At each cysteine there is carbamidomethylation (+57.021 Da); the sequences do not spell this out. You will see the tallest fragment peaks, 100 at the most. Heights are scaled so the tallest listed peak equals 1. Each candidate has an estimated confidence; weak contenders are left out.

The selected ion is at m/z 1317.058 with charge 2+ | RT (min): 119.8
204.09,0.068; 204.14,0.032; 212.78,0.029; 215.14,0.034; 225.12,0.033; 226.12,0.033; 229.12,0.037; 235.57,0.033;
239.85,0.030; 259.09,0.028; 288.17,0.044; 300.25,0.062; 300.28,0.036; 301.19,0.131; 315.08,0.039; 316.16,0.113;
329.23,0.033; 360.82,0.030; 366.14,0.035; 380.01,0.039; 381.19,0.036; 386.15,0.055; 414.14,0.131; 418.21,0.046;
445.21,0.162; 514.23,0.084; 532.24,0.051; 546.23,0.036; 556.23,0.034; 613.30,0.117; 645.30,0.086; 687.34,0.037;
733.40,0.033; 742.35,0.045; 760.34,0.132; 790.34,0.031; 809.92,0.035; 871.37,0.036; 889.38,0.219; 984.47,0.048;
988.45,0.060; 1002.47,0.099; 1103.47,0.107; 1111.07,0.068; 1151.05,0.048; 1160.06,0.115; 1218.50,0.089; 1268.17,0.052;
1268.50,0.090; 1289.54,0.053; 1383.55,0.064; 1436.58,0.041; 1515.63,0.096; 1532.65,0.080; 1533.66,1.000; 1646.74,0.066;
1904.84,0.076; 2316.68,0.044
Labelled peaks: 1533.66 y13+ | 889.38 y7+ | 445.21 b4-H3PO4+ | 760.34 y6+ | 414.14 b3+ | 316.16 b3-H3PO4+ | 1103.47 y9+ | 1002.47 b9-H3PO4+ | 1515.63 y13-H2O+ | 1218.50 y10+ | 645.30 y5+ | 1904.84 y16+ | 1646.74 y14+ | 988.45 y8+ | 386.15 a3+ | 1289.54 y11+ | 532.24 b5-H3PO4+ | 1436.58 y12+ | 315.08 b2+ | 229.12 internal-VE | 381.19 y3+ | 871.37 y7-H2O+ | 259.09 internal-EE
Rank 1: S(ph)FVESVEEIPFADDVEDTYDDK(+4) (prob. 0.99)
Modifications: phosphorylation on S1 and a SILAC label on K22 | Elemental formula: C112H158[2H]4N23O48P | Intensity explained: 61% | Protein: [F-actin]-monooxygenase MICAL3 (MICAL3, Q7RTP6) | Residues: 1512-1533 | Protein's organism: Homo sapiens

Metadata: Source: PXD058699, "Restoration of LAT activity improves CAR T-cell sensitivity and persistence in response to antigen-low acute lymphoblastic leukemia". Material from Homo sapiens was analysed. Recorded for this sample: strain: Jurkat (CD22BBz CAR clone) co-incubated with NALM6; material: cells; time: 15 min co-incubation; extract: phosphopeptides (TiO2 and Fe-NTA enrichment); fraction: high pH fraction 5. Protease for the digest: trypsin. Which instrument and fragmentation? Q Exactive HF-X and HCD.